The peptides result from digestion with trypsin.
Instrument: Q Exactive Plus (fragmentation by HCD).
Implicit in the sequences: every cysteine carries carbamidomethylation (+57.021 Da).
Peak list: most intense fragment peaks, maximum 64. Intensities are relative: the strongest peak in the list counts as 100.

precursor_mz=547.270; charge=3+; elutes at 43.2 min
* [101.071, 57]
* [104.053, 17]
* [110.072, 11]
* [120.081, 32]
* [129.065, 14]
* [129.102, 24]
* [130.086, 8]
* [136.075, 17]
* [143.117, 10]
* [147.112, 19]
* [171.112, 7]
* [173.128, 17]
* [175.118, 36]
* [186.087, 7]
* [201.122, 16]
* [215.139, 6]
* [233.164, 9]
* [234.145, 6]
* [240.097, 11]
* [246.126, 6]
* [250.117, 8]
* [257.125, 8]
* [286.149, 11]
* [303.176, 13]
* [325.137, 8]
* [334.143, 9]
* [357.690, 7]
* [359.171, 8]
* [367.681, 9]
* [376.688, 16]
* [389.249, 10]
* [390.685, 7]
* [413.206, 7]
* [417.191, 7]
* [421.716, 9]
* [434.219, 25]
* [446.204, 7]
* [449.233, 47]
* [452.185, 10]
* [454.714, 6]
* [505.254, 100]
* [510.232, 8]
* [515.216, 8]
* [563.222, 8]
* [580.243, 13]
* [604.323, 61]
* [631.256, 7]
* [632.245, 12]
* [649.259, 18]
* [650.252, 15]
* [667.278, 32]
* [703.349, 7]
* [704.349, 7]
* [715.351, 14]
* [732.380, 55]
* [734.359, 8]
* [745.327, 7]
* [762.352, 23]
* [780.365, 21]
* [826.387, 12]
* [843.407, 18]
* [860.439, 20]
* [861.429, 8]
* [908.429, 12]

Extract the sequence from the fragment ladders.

The 3+ precursor ion, m/z 547.270, has neutral mass 1638.788 Da.

Reading from the C-terminal end, the y series starts at water plus a proton (19.018):
y1 175.118: +156.100 = R
y2 303.176: +128.058 = Q
y3 434.219: +131.043 = M
y4 505.254: +71.035 = A
y5 604.323: +99.069 = V
y6 732.380: +128.057 = Q
y7 860.439: +128.059 = Q
Between the last y ion and the whole peptide (MH+): 779.36 = a gap, not read here

b series, N-terminal end first, starting from the mass of a proton (1.007):
b ion 452.185: +451.178 = a gap, not read here
b ion 580.243: +128.058 = Q
b ion 667.278: +87.035 = S
b ion 780.365: +113.087 = L/I
b ion 908.429: +128.064 = Q

Partial sequence: {451.178}QSLQQVAMQR. Read L as L or I.

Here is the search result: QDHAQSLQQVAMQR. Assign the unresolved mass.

451.178 Da is QDHA, whose residues add up to 451.182.
The whole peptide comes to 1638.790 Da, against 1638.788 measured.

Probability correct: 99%
Ions assigned: 101.071 [a1], 104.053 [immonium M], 110.072 [immonium H], 143.117 [int. VA-28], 171.112 [int. VA], 173.128 [int. SL-28], 175.118 [y1], 201.122 [int. SL], 257.125 [int. QQ], 286.149 [y2-17], 303.176 [y2], 325.137 [b6-18^2], 334.143 [b6^2], 390.685 [b7^2], 417.191 [y3-17], 434.219 [y3], 446.204 [b8-17^2], 452.185 [b4], 454.714 [b8^2], 505.254 [y4], 510.232 [b9-17^2], 563.222 [b5-17], 580.243 [b5], 604.323 [y5], 650.252 [b6-17], 667.278 [b6], 715.351 [y6-17], 732.380 [y6], 762.352 [b7-18], 780.365 [b7], 843.407 [y7-17], 860.439 [y7], 908.429 [b8]